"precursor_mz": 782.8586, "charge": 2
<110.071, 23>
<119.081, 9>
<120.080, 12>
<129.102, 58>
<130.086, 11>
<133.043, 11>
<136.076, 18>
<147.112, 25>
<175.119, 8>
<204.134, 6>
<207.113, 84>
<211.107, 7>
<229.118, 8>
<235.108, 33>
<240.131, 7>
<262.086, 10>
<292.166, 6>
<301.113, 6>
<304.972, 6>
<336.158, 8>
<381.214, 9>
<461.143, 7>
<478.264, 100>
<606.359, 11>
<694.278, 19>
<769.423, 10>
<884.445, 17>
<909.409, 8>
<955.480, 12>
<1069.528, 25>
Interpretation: SFTC(+57.02)NADYKPSFK [secure, 99%]
Formula: C70H101N17O22S; Monoisotopic mass: 1563.7028 Da; Matched intensity: 83%; Backbone bonds with an ion: 10 of 12; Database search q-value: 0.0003; From protein: Uncharacterized protein (DPMN_153806, A0A9D4FQK8); Organism: Dreissena polymorpha
Peaks accounted for:
<110.071, 23> unassigned
<119.081, 9> unassigned
<120.080, 12> immonium F
<129.102, 58> y1-H2O
<130.086, 11> y1-NH3
<133.043, 11> immonium C(cam)
<136.076, 18> immonium Y
<147.112, 25> y1
<175.119, 8> unassigned
<204.134, 6> unassigned
<207.113, 84> a2
<211.107, 7> unassigned
<229.118, 8> unassigned
<235.108, 33> b2
<240.131, 7> unassigned
<262.086, 10> internal TC(+57.02)
<292.166, 6> internal YK
<301.113, 6> internal NAD
<304.972, 6> unassigned
<336.158, 8> b3
<381.214, 9> y3
<461.143, 7> internal C(+57.02)NAD
<478.264, 100> y4
<606.359, 11> y5
<694.278, 19> unassigned
<769.423, 10> y6
<884.445, 17> y7
<909.409, 8> unassigned
<955.480, 12> y8
<1069.528, 25> y9

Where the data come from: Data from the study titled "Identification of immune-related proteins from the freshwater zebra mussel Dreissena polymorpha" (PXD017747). This sample is of Dreissena polymorpha origin. Peptides were produced with trypsin as the protease. MS used: Q Exactive HF.